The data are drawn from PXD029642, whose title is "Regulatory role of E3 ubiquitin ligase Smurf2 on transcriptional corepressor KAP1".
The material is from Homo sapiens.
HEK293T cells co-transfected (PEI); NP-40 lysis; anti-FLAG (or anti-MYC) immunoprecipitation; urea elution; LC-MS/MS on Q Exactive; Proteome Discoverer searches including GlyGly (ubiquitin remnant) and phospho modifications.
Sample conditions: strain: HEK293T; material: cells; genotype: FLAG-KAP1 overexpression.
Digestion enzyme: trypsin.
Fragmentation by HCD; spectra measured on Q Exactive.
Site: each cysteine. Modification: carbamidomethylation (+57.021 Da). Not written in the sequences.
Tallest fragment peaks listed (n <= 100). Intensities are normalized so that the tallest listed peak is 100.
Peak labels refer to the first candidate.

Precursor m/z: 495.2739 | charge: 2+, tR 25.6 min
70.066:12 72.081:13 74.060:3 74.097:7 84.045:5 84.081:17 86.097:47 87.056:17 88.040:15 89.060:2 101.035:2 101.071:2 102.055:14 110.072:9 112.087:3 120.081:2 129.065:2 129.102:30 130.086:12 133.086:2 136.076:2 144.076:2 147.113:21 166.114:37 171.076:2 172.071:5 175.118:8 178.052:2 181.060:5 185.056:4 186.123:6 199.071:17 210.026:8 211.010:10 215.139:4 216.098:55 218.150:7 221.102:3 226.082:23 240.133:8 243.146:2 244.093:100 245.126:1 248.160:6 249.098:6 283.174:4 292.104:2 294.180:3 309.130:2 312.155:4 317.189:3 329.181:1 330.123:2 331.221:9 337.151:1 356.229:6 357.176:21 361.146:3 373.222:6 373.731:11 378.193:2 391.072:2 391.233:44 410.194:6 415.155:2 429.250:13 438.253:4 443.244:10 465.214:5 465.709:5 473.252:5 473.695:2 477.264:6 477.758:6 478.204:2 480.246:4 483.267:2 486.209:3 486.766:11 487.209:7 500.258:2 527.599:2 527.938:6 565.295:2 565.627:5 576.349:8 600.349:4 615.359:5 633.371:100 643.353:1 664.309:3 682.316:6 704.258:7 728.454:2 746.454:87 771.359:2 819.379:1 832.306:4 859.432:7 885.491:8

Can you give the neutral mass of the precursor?
988.533 Da, calculated as (m/z − 1.00728) × 2.

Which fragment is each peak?
147.113 = y1 +K | 294.180 = y2 +F | 391.233 = y3 +P | 576.349 = y5 +GK | 633.371 = y6 +G | 317.189 = y6++ | 746.454 = y7 +I | 373.731 = y7++ | 438.253 = y8++ +E | 244.093 = b2 +NE | 357.176 = b3 +I | 129.102 = y1-H2O | 130.086 = y1-NH3 | 373.222 = y3-H2O | 429.250 = y8-H2O++ | 226.082 = b2-H2O | 87.056 = a1 | 216.098 = a2 | 329.181 = a3 | 186.123 = int GK | 243.146 = int GGK | 245.126 = int PF | 283.174 = int GKP | 356.229 = int IGGK | 70.066 = imm(P) | 84.045 = imm(E-H2O) | 84.081 = imm(K-NH3) | 86.097 = imm(L/I) | 102.055 = imm(E) | 120.081 = imm(F)

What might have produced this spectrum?
NEIGGKPFK
Probability: 99%

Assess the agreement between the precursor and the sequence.
Expected m/z 495.2744; deviation -0.9 ppm.